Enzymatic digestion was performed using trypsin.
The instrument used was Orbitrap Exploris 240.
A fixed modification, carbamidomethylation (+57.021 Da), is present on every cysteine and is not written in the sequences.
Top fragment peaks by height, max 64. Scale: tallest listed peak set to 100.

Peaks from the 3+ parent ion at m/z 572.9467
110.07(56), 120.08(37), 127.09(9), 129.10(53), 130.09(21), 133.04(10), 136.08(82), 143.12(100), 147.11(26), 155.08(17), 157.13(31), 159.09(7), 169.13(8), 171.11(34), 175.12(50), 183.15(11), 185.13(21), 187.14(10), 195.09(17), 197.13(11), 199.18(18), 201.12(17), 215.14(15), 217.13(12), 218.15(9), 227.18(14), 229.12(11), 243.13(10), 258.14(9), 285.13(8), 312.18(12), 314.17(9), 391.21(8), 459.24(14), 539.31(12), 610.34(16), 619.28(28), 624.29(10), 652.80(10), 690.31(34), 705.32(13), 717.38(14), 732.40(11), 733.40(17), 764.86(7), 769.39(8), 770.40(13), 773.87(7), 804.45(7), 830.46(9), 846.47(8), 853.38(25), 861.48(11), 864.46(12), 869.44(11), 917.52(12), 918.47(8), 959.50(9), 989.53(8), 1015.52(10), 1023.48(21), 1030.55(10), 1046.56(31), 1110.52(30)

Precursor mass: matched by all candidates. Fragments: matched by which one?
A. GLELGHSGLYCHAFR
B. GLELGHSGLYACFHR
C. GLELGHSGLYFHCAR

Option B.

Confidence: very strong
Identified fragments: {"175.12": "y1", "312.18": "y2", "619.28": "y4", "690.31": "y5", "853.38": "y6", "1023.48": "y8", "1110.52": "y9", "624.29": "y10++", "652.80": "y11++", "773.87": "y13++", "171.11": "b2", "864.46": "b9", "764.86": "y13-H2O++", "143.12": "a2", "195.09": "internal GH", "215.14": "internal LE-CO", "243.13": "internal LE", "285.13": "internal FH", "110.07": "imm. H", "120.08": "imm. F", "133.04": "imm. C(cam)", "136.08": "imm. Y"}